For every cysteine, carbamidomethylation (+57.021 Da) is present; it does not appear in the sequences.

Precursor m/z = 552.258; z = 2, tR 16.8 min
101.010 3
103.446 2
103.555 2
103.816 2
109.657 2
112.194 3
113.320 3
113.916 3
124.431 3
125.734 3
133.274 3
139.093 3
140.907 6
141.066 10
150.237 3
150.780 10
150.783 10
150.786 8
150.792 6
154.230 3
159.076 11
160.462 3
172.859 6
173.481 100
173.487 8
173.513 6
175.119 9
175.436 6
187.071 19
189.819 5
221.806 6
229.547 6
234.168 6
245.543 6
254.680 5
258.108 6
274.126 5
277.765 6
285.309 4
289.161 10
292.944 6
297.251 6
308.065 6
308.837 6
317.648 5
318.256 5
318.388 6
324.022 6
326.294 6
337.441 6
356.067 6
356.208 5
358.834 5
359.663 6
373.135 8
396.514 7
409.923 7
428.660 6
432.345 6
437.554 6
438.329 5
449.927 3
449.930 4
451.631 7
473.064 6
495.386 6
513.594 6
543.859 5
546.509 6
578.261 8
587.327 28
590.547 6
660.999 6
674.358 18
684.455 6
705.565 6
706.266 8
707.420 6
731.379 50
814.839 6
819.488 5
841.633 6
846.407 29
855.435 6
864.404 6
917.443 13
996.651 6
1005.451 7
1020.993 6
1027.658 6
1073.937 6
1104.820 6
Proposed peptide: ADADGSGQLNR (confidence 0.99)
Chemical formula: C42H70N16O19
Matched intensity: 27%
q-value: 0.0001
Precursor neutral mass: 1102.501 Da
Residues the ladder does not order: A1-D2, G7-L9
Matched peaks: 175.119 [y1 +R]; 289.161 [y2 +N]; 587.327 [y5 +GQL]; 674.358 [y6 +S]; 731.379 [y7 +G]; 846.407 [y8 +D]; 917.443 [y9 +A]; 187.071 [b2 +AD]; 258.108 [b3 +A]; 373.135 [b4 +D]; 159.076 [a2]

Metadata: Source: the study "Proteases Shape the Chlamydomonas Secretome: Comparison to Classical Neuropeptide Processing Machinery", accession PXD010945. This sample is of Chlamydomonas reinhardtii origin. Sample conditions: material: soluble secretome of mating gametes; extract: SDS-PAGE gel slice, tryptic digest. The peptides result from digestion with trypsin. Instrument and fragmentation method: Orbitrap Fusion, HCD.